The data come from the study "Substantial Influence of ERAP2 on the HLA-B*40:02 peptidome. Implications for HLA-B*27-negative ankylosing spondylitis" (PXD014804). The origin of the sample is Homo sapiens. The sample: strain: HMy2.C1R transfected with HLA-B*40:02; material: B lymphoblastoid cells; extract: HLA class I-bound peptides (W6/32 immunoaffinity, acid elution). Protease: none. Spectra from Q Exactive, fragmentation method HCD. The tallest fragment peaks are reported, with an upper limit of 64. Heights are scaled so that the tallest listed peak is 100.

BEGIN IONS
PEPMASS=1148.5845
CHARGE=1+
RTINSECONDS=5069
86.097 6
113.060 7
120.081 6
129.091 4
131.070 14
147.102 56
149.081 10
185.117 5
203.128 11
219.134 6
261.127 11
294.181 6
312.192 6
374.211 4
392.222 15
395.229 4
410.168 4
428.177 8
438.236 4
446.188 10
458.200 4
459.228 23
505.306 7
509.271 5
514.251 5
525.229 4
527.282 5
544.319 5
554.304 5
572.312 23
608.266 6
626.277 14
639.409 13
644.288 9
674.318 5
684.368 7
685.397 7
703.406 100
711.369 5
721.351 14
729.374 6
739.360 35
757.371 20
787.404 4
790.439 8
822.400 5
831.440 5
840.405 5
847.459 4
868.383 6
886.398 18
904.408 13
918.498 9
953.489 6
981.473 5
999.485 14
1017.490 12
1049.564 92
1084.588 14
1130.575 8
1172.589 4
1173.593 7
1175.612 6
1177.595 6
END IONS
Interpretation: TEAGSPTIM[+15.9949]LL
P(correct): 99%
Not ruled out: none close
Modifications: oxidation on M9; Elemental formula: C49H85N11O18S; Precursor error: -2.0 ppm; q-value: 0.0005; Protein: Helicase-like transcription factor (HLTF, Q14527); Residues whose order the peaks leave open: T1-E2, P6-T7
Fragment matches:
  86.097 immonium L/I
  261.127 int. IM[+15.9949]
  294.181 int. PTI-H2O
  312.192 int. PTI
  374.211 y3-H2O
  392.222 y3
  428.177 b5-H2O
  446.188 b5
  459.228 int. PTIM[+15.9949]
  505.306 y4
  525.229 b6-H2O
  572.312 int. PTIM[+15.9949]L
  626.277 b7-H2O
  639.409 y6-CH4SO
  644.288 b7
  685.397 y6-H2O
  703.406 y6
  729.374 a8
  739.360 b8-H2O
  757.371 b8
  790.439 y7
  840.405 b9-CH4SO
  847.459 y8
  886.398 b9-H2O
  904.408 b9
  918.498 y9
  953.489 b10-CH4SO
  999.485 b10-H2O
  1017.490 b10
  1084.588 prec-CH4SO
  1130.575 prec-H2O